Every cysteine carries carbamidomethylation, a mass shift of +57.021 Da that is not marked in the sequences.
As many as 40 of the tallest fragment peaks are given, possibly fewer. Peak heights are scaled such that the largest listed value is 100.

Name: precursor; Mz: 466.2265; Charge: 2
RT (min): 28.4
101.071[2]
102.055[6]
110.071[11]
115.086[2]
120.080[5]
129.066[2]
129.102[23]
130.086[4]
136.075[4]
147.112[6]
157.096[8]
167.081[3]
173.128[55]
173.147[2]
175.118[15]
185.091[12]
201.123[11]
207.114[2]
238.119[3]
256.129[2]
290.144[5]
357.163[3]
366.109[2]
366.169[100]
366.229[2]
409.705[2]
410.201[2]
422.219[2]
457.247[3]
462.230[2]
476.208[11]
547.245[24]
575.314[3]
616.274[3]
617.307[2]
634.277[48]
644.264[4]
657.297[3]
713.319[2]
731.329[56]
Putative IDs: {"SLPSAGEDR": "firm, 99%"}
Monoisotopic mass: 930.4407 Da | Cleavages seen: 6 of 8 | Residues the ladder does not order: S1-L2, G6-E7
Peaks accounted for:
- 366.169: y7 2+
- 731.329: y7
- 173.128: a2
- 634.277: y6
- 547.245: y5
- 175.118: y1
- 185.091: internal-PS
- 201.123: b2
- 476.208: y4
- 157.096: internal-PS-CO
- 102.055: E immonium
- 290.144: y2
- 238.119: internal-PSA-H2O
- 357.163: y7-H2O 2+
- 167.081: internal-PS-H2O
- 713.319: y7-H2O
- 101.071: internal-AG-CO
- 129.066: internal-AG
- 256.129: internal-PSA

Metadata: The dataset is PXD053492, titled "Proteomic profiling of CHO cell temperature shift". Origin (species): Cricetulus griseus. Sample details: strain: CHO-K1 (monoclonal antibody producing); material: cells; medium: SFM-II; treatment: temperature shift to 31 °C. The sample was digested using trypsin. The fragmentation method was HCD, and the measurements were made on Orbitrap Eclipse.